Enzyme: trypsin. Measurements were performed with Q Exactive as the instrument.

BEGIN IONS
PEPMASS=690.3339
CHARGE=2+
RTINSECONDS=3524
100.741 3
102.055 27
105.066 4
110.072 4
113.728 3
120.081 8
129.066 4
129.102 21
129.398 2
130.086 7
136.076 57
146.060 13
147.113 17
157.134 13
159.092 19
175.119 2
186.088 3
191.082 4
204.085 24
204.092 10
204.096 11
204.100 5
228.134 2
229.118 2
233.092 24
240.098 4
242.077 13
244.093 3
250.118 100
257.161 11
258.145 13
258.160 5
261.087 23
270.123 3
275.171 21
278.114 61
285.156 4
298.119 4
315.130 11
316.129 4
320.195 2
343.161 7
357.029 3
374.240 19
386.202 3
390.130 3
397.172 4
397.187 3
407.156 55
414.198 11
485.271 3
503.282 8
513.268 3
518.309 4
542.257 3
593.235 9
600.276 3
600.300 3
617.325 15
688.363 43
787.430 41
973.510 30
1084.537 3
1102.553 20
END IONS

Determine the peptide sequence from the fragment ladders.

The uncharged mass of the precursor at m/z 690.3339 (2+) is 1378.653 Da.

For the y series, read from the C-terminus and start from water plus a proton (19.018):
y1 147.113: +128.095 = K
y2 275.171: +128.058 = Q
y3 374.240: +99.069 = V
y4 503.282: +129.042 = E
y5 617.325: +114.043 = N
y6 688.363: +71.038 = A
y7 787.430: +99.067 = V
y8 973.510: +186.080 = W
y9 1102.553: +129.043 = E
How far from the last y ion to MH+? 277.11 = tentatively N + Y, order unknown

For the b series, read from the N-terminus and start from a proton (1.007):
b2 278.114: +277.107 = tentatively N + Y, order unknown
b3 407.156: +129.042 = E
b4 593.235: +186.079 = W

Putting the steps together: [277.107]EWVANEVQK. This is not a full sequence.

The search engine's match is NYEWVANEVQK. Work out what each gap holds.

277.107 = NY (calculated 277.106)
Calculated mass 1378.652 Da; observed 1378.653 Da.

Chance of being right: 99%
Marked peaks:
147.113,y1
275.171,y2
374.240,y3
503.282,y4
617.325,y5
688.363,y6
787.430,y7
973.510,y8
1102.553,y9
278.114,b2
407.156,b3
593.235,b4
129.102,y1-H2O
130.086,y1-NH3
257.161,y2-H2O
258.145,y2-NH3
485.271,y4-H2O
600.300,y5-NH3
1084.537,y9-H2O
261.087,b2-NH3
390.130,b3-NH3
250.118,a2
186.088,int. AN
228.134,int. VQ
229.118,int. EV
244.093,int. NE
285.156,int. VAN
298.119,int. EW-H2O
315.130,int. ANE
316.129,int. EW
343.161,int. NEV
414.198,int. VANE
102.055,Imm-E
136.076,Imm-Y
159.092,Imm-W